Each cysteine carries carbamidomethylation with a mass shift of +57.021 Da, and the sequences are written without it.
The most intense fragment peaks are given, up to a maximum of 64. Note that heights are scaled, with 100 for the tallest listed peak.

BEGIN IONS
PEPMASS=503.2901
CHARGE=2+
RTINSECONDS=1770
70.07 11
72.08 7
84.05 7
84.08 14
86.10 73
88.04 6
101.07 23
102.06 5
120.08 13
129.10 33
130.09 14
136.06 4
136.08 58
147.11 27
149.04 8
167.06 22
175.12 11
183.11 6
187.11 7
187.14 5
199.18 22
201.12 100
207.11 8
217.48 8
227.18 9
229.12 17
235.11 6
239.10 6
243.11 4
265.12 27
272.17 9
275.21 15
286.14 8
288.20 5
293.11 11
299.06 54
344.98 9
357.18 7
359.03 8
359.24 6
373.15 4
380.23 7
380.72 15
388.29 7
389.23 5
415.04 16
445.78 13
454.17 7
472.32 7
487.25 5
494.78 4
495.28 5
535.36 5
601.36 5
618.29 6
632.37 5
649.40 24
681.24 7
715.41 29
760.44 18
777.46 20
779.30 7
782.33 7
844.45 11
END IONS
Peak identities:
84.05: immonium Q-NH3
84.08: immonium K-NH3
86.10: immonium L/I
88.04: a1
101.07: immonium Q
120.08: immonium F
129.10: y1-H2O
130.09: y1-NH3
147.11: y1
201.12: a2
229.12: b2
243.11: internal-QN
275.21: y2
357.18: b3
380.72: y6-NH3(2+)
388.29: y3
389.23: y6(2+)
445.78: y7(2+)
494.78: p-NH3(2+)
495.28: p-NH3(2+) iso1
535.36: y4
618.29: b5
632.37: y5-NH3
649.40: y5
760.44: y6-NH3
777.46: y6
Proposed peptide: DLQNFLKK
Chance of being right: 99%
Not ruled out: none found
Formula: C46H76N12O13
Calculated monoisotopic mass: 1004.5655 Da
Intensity explained: 51%
Backbone bonds with an ion: 7 of 7
Looks chimeric with: YENELALR (2+, m/z 504.26): y1 175.12, y2 288.20, b2 293.11, y3 359.24, y4 472.32, y6 715.41, y7 844.45

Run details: Protease used: trypsin. Tandem mass spectra were obtained on Q Exactive HF.